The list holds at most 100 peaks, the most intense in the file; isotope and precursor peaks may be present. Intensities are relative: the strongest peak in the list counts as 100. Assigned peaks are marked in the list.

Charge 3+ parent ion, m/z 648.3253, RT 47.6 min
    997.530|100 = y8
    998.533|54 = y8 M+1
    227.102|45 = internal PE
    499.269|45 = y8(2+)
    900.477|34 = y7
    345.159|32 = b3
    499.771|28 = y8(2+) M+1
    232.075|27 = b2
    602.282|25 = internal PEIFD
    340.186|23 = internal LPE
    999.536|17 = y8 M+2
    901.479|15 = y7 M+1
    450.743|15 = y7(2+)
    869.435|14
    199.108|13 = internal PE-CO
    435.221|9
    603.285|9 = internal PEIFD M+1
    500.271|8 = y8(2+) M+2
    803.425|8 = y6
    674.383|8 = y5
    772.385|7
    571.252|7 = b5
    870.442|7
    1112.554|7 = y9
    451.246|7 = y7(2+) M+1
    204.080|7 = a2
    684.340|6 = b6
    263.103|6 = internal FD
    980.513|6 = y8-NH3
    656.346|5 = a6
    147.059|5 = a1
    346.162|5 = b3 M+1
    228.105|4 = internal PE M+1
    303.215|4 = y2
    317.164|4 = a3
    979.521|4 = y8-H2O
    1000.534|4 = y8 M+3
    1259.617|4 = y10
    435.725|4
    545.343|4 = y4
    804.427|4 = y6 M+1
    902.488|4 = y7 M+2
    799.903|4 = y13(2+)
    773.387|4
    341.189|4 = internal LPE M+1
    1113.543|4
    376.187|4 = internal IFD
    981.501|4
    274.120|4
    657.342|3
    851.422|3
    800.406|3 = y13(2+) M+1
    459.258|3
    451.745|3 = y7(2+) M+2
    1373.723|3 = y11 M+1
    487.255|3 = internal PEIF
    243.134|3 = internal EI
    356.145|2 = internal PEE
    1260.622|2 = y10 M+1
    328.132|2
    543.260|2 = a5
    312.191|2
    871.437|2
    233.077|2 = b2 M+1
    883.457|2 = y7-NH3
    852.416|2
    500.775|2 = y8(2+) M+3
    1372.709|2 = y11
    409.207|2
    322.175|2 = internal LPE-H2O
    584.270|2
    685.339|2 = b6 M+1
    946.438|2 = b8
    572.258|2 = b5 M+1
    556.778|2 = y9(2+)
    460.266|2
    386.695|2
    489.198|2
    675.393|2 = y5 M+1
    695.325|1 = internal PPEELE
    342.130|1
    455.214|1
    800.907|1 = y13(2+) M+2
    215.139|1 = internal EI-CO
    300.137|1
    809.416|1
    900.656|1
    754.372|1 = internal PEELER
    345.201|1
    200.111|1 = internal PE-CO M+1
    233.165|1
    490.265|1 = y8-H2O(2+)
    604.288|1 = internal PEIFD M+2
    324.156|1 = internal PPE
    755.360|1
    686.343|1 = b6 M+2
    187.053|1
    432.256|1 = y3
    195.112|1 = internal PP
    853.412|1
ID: C(+71.04)GLPEIFDPPEELERK, 75%

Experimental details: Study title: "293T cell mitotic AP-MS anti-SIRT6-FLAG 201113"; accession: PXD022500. Biological source: Homo sapiens. The study asks how SIRT6 and the anaphase-promoting complex (APC/C) regulate each other during mitosis. HEK293T cells stably expressing FLAG-tagged SIRT6 or an empty vector were arrested in mitosis with paclitaxel, and anti-FLAG immunoprecipitates were analysed by affinity purification mass spectrometry to find SIRT6 interaction partners. Proteolysis: trypsin. The fragmentation method was HCD, and the measurements were made on Q Exactive HF.